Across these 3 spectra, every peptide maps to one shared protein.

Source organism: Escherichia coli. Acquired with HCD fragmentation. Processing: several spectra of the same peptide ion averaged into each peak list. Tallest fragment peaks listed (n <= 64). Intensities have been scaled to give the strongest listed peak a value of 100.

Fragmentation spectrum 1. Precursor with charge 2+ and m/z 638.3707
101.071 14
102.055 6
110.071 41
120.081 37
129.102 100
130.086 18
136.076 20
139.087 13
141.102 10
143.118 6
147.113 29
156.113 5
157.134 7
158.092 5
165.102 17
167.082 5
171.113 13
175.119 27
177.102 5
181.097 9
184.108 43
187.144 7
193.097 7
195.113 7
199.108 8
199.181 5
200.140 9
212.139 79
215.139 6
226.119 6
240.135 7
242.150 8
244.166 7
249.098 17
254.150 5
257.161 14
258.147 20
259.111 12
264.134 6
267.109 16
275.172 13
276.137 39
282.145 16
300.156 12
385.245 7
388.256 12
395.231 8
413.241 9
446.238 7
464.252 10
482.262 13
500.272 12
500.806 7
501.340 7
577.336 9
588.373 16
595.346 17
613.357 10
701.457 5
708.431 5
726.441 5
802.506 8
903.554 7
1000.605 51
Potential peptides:
#1 M(+15.99)KPTTISLLQK (almost certain, 99%)
Fragment ions: 147.113 -> y1, 275.172 -> y2, 388.256 -> y3, 501.340 -> y4, 588.373 -> y5, 701.457 -> y6, 802.506 -> y7, 903.554 -> y8, 1000.605 -> y9, 500.806 -> y9^2, 276.137 -> b2, 129.102 -> y1-18, 130.086 -> y1-17, 257.161 -> y2-18, 258.147 -> y2-17, 212.139 -> b2-64, 259.111 -> b2-17, 282.145 -> internal PTT-18, 300.156 -> internal PTT, 413.241 -> internal PTTI, 500.272 -> internal PTTIS, 613.357 -> internal PTTISL, 101.071 -> Imm-Q

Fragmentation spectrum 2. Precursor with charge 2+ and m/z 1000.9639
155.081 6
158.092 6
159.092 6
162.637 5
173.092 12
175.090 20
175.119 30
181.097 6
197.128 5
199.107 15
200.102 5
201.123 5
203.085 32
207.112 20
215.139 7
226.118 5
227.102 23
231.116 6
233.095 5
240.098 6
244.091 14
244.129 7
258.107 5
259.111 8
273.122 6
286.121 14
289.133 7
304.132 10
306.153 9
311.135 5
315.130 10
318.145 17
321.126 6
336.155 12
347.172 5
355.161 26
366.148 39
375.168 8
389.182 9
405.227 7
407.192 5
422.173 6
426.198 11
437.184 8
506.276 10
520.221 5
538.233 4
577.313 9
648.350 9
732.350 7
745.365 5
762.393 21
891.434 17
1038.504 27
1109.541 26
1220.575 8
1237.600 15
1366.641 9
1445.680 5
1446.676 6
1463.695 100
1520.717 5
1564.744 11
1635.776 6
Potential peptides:
#1 MAYATPEQAFENAATVMR (almost certain, 99%)
Fragment ions: 175.119 -> y1, 405.227 -> y3, 506.276 -> y4, 577.313 -> y5, 648.350 -> y6, 762.393 -> y7, 891.434 -> y8, 1038.504 -> y9, 1109.541 -> y10, 1237.600 -> y11, 1366.641 -> y12, 1463.695 -> y13, 732.350 -> y13^2, 1564.744 -> y14, 1635.776 -> y15, 203.085 -> b2, 366.148 -> b3, 437.184 -> b4, 538.233 -> b5, 158.092 -> y1-17, 289.133 -> y2-17, 745.365 -> y7-17, 1220.575 -> y11-17, 1445.680 -> y13-18, 1446.676 -> y13-17, 520.221 -> b5-18, 175.090 -> a2, 155.081 -> internal AT-18, 173.092 -> internal AT, 181.097 -> internal TP-18, 199.107 -> internal TP, 200.102 -> internal QA, 201.123 -> internal TV, 226.118 -> internal AAT-18, 227.102 -> internal PE, 231.116 -> internal VM, 240.098 -> internal EQ-18, 244.091 -> internal EN, 244.129 -> internal AAT, 258.107 -> internal EQ, 315.130 -> internal ENA, 318.145 -> internal YAT-18, 336.155 -> internal YAT, 347.172 -> internal QAF, 355.161 -> internal PEQ, 407.192 -> internal AYAT, 426.198 -> internal PEQA

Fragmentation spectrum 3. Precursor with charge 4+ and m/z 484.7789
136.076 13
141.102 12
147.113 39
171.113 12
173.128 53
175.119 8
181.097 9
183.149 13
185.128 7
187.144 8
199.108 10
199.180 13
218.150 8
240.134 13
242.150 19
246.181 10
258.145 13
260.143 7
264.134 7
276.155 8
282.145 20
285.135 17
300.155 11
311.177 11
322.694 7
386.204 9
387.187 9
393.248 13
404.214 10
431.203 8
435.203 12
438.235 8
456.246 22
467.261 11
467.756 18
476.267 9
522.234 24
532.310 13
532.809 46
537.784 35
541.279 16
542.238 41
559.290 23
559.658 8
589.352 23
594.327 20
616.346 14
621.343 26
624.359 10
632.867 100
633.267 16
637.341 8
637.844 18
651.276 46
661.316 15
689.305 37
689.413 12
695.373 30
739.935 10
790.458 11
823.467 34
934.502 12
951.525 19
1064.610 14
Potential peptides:
#1 MKPTTISLLQKYKQEK (almost certain, 99%)
Fragment ions: 147.113 -> y1, 276.155 -> y2, 404.214 -> y3, 532.310 -> y4, 695.373 -> y5, 823.467 -> y6, 951.525 -> y7, 476.267 -> y7^2, 1064.610 -> y8, 532.809 -> y8^2, 589.352 -> y9^2, 632.867 -> y10^2, 689.413 -> y11^2, 739.935 -> y12^2, 790.458 -> y13^2, 559.658 -> y14^3, 260.143 -> b2, 559.290 -> b5, 258.145 -> y2-18, 386.204 -> y3-18, 387.187 -> y3-17, 934.502 -> y7-17, 467.261 -> y7-18^2, 467.756 -> y7-17^2, 624.359 -> y10-17^2, 541.279 -> b5-18, 171.113 -> internal PT-28, 181.097 -> internal PT-18, 199.108 -> internal PT, 242.150 -> internal LQ, 282.145 -> internal PTT-18, 300.155 -> internal PTT, 136.076 -> Imm-Y

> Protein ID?
3-methyl-2-oxobutanoate hydroxymethyltransferase (panB, P31057).

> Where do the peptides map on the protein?
MKPTTISLLQK (1-11), MKPTTISLLQKYKQEK (1-16), MAYATPEQAFENAATVMR (88-105).

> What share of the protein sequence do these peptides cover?
13%, that is 34 of 264 residues.